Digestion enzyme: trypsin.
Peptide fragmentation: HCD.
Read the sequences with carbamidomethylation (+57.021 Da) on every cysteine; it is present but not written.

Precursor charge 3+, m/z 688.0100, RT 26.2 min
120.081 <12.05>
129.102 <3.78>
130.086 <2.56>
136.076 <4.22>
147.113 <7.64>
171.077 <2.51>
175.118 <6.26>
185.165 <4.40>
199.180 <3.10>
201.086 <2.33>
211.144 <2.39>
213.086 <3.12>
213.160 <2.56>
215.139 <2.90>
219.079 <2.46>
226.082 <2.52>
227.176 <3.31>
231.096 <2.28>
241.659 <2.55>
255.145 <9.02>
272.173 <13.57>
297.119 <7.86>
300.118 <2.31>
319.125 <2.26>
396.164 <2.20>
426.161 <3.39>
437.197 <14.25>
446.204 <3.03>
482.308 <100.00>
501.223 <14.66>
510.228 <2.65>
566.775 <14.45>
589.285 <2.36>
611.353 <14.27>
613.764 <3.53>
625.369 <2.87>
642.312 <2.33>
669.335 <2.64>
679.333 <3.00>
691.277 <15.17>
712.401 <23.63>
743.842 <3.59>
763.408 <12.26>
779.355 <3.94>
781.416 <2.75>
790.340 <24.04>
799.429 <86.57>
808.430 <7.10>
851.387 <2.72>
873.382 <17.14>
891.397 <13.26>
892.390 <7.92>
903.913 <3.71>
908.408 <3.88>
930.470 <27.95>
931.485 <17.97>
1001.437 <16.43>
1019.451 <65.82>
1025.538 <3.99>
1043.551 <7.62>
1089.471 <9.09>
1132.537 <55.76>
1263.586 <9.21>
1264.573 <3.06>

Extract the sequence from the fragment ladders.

Neutral precursor mass: 2061.008 Da, from m/z 688.0100 at charge 3+.

y series, C-terminal end first, starting from the mass of water plus a proton (19.018):
y1 175.118: +156.100 = R
y2 272.173: +97.055 = P
y4 482.308: +210.135 = tentatively L/I + P, order unknown
y5 611.353: +129.045 = E
y6 712.401: +101.048 = T
y7 799.429: +87.028 = S
y8 930.470: +131.041 = M
y9 1043.551: +113.081 = L/I
Between the last y ion and the whole peptide (MH+): 1018.46 = a gap of unknown composition

Start at 1.007 (a proton) and follow the b series from the N-terminus:
b? 226.082: +225.075 = a gap of unknown composition
b? 297.119: +71.037 = A
b? 426.161: +129.042 = E
b? 691.277: +265.116 = tentatively H + Q, order unknown
b? 790.340: +99.063 = V
b? 891.397: +101.057 = T
b? 1019.451: +128.054 = Q
b? 1132.537: +113.086 = L/I
b? 1263.586: +131.049 = M

Putting the steps together: {225.075}AE{265.116}VTQLMSTE{210.135}PR. This is not a full sequence. L is written for L/I.

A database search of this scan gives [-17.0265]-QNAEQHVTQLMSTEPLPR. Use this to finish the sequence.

Gap 225.075 -> [-17.0265]-QN (225.075)
Gap 265.116 -> QH (265.117)
Gap 210.135 -> PL (210.137)
The whole peptide comes to 2060.995 Da, against 2061.008 measured.

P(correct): 99%
Labelled peaks:
  175.12 y1
  272.17 y2
  482.31 y4
  241.66 y4²⁺
  611.35 y5
  712.40 y6
  799.43 y7
  930.47 y8
  1043.55 y9
  226.08 b2
  297.12 b3
  426.16 b4
  691.28 b6
  790.34 b7
  891.40 b8
  446.20 b8²⁺
  1019.45 b9
  510.23 b9²⁺
  1132.54 b10
  566.78 b10²⁺
  1263.59 b11
  255.15 y2-NH3
  781.42 y7-H2O
  1025.54 y9-H2O
  873.38 b8-H2O
  437.20 b8-H2O²⁺
  1001.44 b9-H2O
  501.22 b9-H2O²⁺
  201.09 internal-AE
  211.14 internal-PL
  213.09 internal-TE-H2O
  219.08 internal-MS
  231.10 internal-TE